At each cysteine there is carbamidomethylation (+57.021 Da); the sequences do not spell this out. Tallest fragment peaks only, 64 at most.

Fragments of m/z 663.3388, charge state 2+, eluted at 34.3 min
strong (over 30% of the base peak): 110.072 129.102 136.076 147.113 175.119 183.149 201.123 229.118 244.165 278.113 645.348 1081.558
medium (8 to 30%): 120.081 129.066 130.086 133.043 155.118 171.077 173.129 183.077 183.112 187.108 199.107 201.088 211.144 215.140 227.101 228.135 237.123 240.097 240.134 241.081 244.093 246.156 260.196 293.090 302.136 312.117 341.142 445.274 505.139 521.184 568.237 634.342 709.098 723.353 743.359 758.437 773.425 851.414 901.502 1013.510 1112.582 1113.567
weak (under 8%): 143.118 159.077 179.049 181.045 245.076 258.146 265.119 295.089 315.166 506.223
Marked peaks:
129.102 → y1-H2O
130.086 → y1-NH3
147.113 → y1
183.077 → b2
201.123 → y2-NH3
295.089 → b3-NH3
312.117 → b3
315.166 → y3-NH3
445.274 → y4
568.237 → b5
645.348 → y6
758.437 → y7
Peptide: [-17.0265]-QAEQQLAEINAK
Estimated confidence: very high, 99%
Chemical formula: C56H92N16O21
Error: +0.6 ppm
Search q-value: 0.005
Protein: Myosin heavy chain, non-muscle isoform X1 (412092, A0A7M7GY82)
Order not fixed by the main ion series: Q1-A2, A7-E8, I9-A11

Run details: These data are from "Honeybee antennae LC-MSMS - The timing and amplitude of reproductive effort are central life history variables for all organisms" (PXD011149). The sample under study is from Apis mellifera. Enzyme used for proteolysis: trypsin. Instrument | Q Exactive.